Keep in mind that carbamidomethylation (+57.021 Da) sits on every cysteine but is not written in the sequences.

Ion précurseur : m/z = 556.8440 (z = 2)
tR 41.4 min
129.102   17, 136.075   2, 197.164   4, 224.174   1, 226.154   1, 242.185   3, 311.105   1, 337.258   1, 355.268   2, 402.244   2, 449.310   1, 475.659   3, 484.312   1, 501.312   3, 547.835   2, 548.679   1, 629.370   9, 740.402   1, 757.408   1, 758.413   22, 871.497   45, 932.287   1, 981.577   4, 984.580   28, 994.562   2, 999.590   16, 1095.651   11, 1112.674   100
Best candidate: KLLEQVNRI
Reliability: 99%
Molecular formula: C49H89N15O14 | Backbone bonds with an ion: 7 of 8 | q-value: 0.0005 | Protein match: Glypican-5 (GPC5, P78333) | Position in protein: 336-344 | Observed mass: 1111.673 Da
Fragment annotation: b2-H2O (224.174), b2 (242.185), b3-H2O (337.258), b3 (355.268), y3 (402.244), b4 (484.312), y4 (501.312), precursor-H2O++ (547.835), y5 (629.370), y6-H2O (740.402), y6 (758.413), y7 (871.497), b8 (981.577), y8 (984.580), precursor (1112.674)

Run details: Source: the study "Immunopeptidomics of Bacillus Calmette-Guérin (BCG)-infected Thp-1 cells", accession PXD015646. Recorded for this sample: organism: Homo sapiens infected with Mycobacterium bovis BCG; strain: THP-1; material: macrophage-like cells (PMA-differentiated); treatment: infection with BCG-GFP; extract: HLA class I-bound peptides (W6/32 immunoprecipitation); fraction: pooled odd HPLC fractions. The samples were not digested with a protease. These spectra were measured on Orbitrap Fusion Lumos.